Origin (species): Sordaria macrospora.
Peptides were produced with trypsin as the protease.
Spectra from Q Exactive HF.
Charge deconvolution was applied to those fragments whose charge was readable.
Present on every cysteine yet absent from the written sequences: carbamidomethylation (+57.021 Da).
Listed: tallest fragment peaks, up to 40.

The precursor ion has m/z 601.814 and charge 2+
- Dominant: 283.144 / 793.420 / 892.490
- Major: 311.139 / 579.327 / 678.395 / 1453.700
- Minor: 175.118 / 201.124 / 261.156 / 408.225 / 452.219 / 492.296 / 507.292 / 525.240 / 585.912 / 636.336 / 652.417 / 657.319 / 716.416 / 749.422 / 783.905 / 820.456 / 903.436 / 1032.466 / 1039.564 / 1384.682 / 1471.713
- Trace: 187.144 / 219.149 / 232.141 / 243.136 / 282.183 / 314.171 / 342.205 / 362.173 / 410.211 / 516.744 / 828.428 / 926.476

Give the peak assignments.
mz,ion
175.12,y1 +R
232.14,y2 +G
492.30,y4 +FL
579.33,y5 +S
678.40,y6 +V
793.42,y7 +D
892.49,y8 +V
1039.56,y9 +F
311.14,b2 +YF
410.21,b3 +V
525.24,b4 +D
283.14,a2
314.17,int. VDV
362.17,int. FVD

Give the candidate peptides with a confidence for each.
{"YFVDVSFLGR": 0.99}

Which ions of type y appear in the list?
y1, y2, y4, y5, y6, y7, y8 and y9.